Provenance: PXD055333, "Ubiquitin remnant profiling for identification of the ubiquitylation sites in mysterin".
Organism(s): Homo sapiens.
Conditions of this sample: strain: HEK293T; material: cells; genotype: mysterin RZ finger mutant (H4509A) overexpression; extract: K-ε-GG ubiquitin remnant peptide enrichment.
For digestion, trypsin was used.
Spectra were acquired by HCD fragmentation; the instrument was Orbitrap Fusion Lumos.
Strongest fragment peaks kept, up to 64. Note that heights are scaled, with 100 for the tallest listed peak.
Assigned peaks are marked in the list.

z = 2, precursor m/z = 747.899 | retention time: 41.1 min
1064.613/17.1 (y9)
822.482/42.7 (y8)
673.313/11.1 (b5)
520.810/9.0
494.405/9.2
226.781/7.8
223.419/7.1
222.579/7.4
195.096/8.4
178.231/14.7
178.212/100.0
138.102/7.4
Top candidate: EDSVK[+114.0429]PGAHLTVK, tentative
Observed mass: 1493.783 Da